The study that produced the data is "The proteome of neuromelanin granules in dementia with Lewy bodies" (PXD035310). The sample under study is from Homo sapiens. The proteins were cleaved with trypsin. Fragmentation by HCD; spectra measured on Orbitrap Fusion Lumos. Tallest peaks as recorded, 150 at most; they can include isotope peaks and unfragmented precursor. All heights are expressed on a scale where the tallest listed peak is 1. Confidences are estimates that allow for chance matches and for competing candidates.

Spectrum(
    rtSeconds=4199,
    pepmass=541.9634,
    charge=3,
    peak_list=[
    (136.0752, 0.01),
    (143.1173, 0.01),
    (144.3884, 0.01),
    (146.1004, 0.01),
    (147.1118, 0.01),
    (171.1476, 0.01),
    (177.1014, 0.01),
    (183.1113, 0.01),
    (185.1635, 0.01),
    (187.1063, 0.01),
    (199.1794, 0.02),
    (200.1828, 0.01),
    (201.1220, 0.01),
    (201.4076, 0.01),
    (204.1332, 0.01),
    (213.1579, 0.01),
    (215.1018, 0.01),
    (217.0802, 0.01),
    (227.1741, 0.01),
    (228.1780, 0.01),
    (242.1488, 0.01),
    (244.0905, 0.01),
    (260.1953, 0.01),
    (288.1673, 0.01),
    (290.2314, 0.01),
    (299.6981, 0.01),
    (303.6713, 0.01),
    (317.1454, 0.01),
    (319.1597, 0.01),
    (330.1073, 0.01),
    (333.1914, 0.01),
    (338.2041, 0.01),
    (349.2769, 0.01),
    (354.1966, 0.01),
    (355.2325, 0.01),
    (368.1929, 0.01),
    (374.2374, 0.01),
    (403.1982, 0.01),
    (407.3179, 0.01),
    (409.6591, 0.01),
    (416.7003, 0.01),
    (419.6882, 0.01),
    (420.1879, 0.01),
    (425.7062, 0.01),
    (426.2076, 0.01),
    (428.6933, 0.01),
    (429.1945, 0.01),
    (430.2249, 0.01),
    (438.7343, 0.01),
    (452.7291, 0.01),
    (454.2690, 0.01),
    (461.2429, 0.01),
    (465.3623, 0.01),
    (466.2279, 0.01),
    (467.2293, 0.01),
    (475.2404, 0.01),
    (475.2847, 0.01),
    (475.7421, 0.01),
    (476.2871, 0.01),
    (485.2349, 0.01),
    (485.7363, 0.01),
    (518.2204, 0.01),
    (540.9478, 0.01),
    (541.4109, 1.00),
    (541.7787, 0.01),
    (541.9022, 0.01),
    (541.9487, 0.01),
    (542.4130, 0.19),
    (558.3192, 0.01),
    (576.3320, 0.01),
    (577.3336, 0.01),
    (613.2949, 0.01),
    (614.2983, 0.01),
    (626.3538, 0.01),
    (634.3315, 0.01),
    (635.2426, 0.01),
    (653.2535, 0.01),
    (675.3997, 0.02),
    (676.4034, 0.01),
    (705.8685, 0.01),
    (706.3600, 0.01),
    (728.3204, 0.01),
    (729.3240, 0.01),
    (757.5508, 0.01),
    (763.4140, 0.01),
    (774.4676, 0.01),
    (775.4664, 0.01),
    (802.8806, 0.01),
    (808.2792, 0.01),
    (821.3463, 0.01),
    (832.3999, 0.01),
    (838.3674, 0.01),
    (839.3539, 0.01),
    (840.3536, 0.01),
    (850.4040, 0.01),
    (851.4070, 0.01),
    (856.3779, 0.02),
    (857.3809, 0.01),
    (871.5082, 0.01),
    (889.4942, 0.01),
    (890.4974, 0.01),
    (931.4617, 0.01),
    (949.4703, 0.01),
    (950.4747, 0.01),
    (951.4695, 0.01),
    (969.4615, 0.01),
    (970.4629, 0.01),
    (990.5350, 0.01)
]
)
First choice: (+57.02)-FKGPFTDVVTTNLK
Estimated confidence: tentative
Other contenders: FK(+57.02)GPFTDVVTTNLK - speculative
Localization is not certain.
Assignments (best match): y1 147.1118; y2 260.1953; y3 374.2374; y4 475.2847; y5 576.3320; y6 675.3997; y6(2+) 338.2041; y7 774.4676; y8 889.4942; y9 990.5350; b2 333.1914; b5 634.3315; b6(2+) 368.1929; b7 850.4040; b7(2+) 425.7062; b8 949.4703; b8(2+) 475.2404; y5-H2O 558.3192; b7-H2O 832.3999; b7-H2O(2+) 416.7003; b8-H2O 931.4617; a1 177.1014; int TTN 317.1454; int GPFT 403.1982; int TTNL 430.2249; b7(2+) 13C 426.2076; b8(2+) 13C 475.7421; y4 13C 476.2871; y5 13C 577.3336; y6 13C 676.4034; y7 13C 775.4664; b7 13C 851.4070; y8 13C 890.4974; b8 13C 950.4747; b8 13C2 951.4695